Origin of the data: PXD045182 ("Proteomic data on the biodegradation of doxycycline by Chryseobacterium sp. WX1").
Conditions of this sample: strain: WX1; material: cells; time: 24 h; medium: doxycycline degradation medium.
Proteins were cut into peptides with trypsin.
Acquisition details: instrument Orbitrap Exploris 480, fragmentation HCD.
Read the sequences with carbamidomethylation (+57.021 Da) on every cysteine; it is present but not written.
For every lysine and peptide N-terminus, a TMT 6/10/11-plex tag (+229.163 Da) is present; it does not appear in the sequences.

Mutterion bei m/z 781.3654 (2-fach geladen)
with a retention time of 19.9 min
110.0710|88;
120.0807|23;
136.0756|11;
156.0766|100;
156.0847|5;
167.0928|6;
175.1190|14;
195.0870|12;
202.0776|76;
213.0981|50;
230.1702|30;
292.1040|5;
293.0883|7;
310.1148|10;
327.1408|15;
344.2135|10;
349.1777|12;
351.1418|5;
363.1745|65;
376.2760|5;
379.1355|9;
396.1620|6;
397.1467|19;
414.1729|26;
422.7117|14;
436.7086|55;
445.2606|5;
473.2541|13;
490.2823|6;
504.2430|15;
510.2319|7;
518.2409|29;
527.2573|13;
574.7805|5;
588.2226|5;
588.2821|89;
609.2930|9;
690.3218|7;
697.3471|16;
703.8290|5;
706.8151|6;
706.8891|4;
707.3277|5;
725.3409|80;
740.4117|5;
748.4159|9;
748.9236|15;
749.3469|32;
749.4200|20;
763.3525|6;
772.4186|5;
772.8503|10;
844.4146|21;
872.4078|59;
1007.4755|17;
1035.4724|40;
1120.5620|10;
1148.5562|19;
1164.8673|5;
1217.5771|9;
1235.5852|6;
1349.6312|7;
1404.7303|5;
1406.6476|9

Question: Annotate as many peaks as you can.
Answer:
m/z 156.08: y1 +H
m/z 213.10: y2 +G
m/z 327.14: y3 +N
m/z 414.17: y4 +S
m/z 527.26: y5 +L
m/z 690.32: y6 +Y
m/z 344.21: b1 +N
m/z 473.25: b2 +E
m/z 588.28: b3 +D
m/z 725.34: b4 +H
m/z 872.41: b5 +F
m/z 436.71: b5 2+
m/z 1035.47: b6 +Y
m/z 518.24: b6 2+
m/z 1148.56: b7 +L
m/z 574.78: b7 2+
m/z 1235.59: b8 +S
m/z 1349.63: b9 +N
m/z 1406.65: b10 +G
m/z 703.83: b10 2+
m/z 195.09: y2-H2O
m/z 310.11: y3-NH3
m/z 396.16: y4-H2O
m/z 397.15: y4-NH3
m/z 510.23: y5-NH3
m/z 707.33: b4-H2O
m/z 1217.58: b8-H2O
m/z 609.29: b8-H2O 2+
m/z 445.26: a2
m/z 697.35: a4
m/z 844.41: a5
m/z 1007.48: a6
m/z 1120.56: a7
m/z 772.85: precursor-NH3 2+
m/z 110.07: Imm-H
m/z 120.08: Imm-F
m/z 136.08: Imm-Y
m/z 230.17: intact tag

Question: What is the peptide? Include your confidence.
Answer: NEDHFYLSNGH
Probability: 0.99
Alternatives: -

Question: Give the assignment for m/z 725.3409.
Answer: The signal at m/z 725.3409 is annotated b4: the first 4 residues (NEDH), charge 1+.

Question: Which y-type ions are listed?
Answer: y1, y2, y3, y4, y5 and y6.